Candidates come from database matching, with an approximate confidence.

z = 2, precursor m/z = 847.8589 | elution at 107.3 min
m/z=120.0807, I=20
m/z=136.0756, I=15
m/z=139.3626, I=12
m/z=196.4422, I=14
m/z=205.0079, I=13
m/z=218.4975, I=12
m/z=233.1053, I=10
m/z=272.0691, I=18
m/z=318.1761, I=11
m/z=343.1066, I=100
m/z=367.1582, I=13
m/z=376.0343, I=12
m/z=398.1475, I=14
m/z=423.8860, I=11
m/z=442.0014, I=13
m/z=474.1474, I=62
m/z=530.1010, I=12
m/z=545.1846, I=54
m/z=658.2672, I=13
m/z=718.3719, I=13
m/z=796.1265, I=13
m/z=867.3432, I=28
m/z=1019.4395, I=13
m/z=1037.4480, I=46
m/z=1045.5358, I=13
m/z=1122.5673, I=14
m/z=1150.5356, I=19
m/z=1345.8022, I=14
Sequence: C[Pyro-carbamidomethyl]GAAMALGIC[Carbamidomethyl]C[Carbamidomethyl]AGTGNK
Match probability: 40%
Next best: none in contention
Measured neutral mass: 1693.703 Da
Ion assignments:
m/z=120.0807, I=20 = ?
m/z=136.0756, I=15 = ?
m/z=139.3626, I=12 = ?
m/z=196.4422, I=14 = ?
m/z=205.0079, I=13 = ?
m/z=218.4975, I=12 = ?
m/z=233.1053, I=10 = ?
m/z=272.0691, I=18 = b3
m/z=318.1761, I=11 = y3
m/z=343.1066, I=100 = b4
m/z=367.1582, I=13 = ?
m/z=376.0343, I=12 = ?
m/z=398.1475, I=14 = ?
m/z=423.8860, I=11 = ?
m/z=442.0014, I=13 = ?
m/z=474.1474, I=62 = b5
m/z=530.1010, I=12 = ?
m/z=545.1846, I=54 = b6
m/z=658.2672, I=13 = b7
m/z=718.3719, I=13 = ?
m/z=796.1265, I=13 = ?
m/z=867.3432, I=28 = y8
m/z=1019.4395, I=13 = y10-H2O
m/z=1037.4480, I=46 = y10
m/z=1045.5358, I=13 = ?
m/z=1122.5673, I=14 = ?
m/z=1150.5356, I=19 = y11
m/z=1345.8022, I=14 = ?

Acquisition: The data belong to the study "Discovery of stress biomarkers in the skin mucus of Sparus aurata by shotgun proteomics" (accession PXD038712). Origin (species): Sparus aurata. Digestion was done with trypsin. Mass spectrometer used: Q Exactive.